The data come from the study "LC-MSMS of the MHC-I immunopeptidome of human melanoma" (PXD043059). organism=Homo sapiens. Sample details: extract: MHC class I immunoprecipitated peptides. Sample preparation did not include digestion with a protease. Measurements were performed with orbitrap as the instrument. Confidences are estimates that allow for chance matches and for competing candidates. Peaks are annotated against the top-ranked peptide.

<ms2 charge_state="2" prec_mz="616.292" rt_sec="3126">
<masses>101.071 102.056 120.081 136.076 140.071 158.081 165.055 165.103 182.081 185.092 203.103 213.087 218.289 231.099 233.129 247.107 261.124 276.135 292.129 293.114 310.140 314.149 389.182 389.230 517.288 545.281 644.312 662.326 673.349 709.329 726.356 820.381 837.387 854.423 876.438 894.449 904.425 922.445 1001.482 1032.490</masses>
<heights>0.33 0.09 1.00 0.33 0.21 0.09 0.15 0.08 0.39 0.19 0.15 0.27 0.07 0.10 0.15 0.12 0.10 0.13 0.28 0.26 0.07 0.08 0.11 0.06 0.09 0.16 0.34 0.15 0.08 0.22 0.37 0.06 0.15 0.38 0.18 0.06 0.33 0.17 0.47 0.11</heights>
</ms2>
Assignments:
imm(F): 120.081
y7: 1001.482
y1: 182.081
y6: 854.423
y5: 726.356
b5-H2O: 644.312
b7-H2O: 904.425
imm(Y): 136.076
imm(Q): 101.071
y2-H2O: 292.129
b2-H2O: 213.087
y2-NH3: 293.114
y5-NH3: 709.329
b7: 922.445
internal QRPY: 545.281
internal PY-CO: 233.129
a2: 203.103
b5: 662.326
y6-NH3: 837.387
internal FQ: 276.135
b8-H2O: 1032.490
internal PYQ: 389.182
internal PY: 261.124
b2: 231.099
a1: 102.056
y2: 310.140
a7: 894.449
Best match: ETFQRPYQY - 99%
Modified residues: none
Elemental formula: C57H78N14O17
Theoretical neutral mass: 1230.5669 Da
Intensity explained: 82%
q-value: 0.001
Organism: Homo sapiens